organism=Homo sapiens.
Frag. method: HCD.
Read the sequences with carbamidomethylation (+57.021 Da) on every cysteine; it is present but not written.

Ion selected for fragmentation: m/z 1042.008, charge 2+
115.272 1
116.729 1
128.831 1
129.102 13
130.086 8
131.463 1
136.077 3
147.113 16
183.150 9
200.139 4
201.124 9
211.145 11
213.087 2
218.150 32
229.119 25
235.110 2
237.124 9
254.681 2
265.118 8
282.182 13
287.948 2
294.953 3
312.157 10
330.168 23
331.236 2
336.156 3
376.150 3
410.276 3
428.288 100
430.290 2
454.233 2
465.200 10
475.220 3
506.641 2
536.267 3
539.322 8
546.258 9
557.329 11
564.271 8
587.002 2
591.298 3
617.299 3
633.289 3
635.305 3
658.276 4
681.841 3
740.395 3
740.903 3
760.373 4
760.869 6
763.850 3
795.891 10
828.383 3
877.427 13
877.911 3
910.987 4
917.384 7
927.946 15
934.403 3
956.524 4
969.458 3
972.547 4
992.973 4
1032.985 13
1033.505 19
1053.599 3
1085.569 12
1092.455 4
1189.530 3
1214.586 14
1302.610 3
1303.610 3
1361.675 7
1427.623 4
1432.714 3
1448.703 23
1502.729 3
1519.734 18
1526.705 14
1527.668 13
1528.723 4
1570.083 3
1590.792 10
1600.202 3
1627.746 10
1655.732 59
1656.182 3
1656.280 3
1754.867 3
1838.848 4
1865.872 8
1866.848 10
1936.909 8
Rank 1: VETYAASFEERNEEPLAK
Estimated probability: 0.99
Alternative assignments: none in contention
Modifications: none | Formula: C91H139N23O33 | Calculated mass: 2081.9906 Da | Matched intensity: 80% | Bond coverage: 14 of 17 | Source protein: tRNA:m(4)X modification enzyme TRM13 homolog (TRMT13, Q9NUP7) | Location: 280-297 | Species: Homo sapiens | Neutral mass: 2082.001 Da | Order taken from the database: V1-E2, R11-E13
Annotation: 129.102 is y1-H2O | 130.086 is y1-NH3 | 136.077 is imm Y | 147.113 is y1 | 183.150 is PL-CO internal | 200.139 is y2-H2O | 201.124 is a2 | 211.145 is PL internal | 218.150 is y2 | 229.119 is b2 | 235.110 is YA internal | 237.124 is TY-CO internal | 265.118 is TY internal | 282.182 is PLA internal | 312.157 is b3-H2O | 330.168 is b3 | 331.236 is y3 | 336.156 is TYA internal | 410.276 is y4-H2O | 428.288 is y4 | 465.200 is ETYA internal | 475.220 is b4-H2O | 539.322 is y5-H2O | 546.258 is b5-H2O | 557.329 is y5 | 564.271 is b5 | 617.299 is b6-H2O | 633.289 is b11-H2O++ | 635.305 is b6 | 760.373 is y13++ | 760.869 is y13++ M+1 | 763.850 is b13++ | 795.891 is y14++ | 877.427 is y15++ | 927.946 is y16++ | 956.524 is y8 | 1032.985 is precursor-H2O++ | 1033.505 is precursor-NH3++ | 1085.569 is y9 | 1214.586 is y10 | 1361.675 is y11 | 1448.703 is y12 | 1502.729 is y13-NH3 | 1519.734 is y13 | 1526.705 is b13 | 1590.792 is y14 | 1655.732 is b14 | 1865.872 is b16 | 1936.909 is b17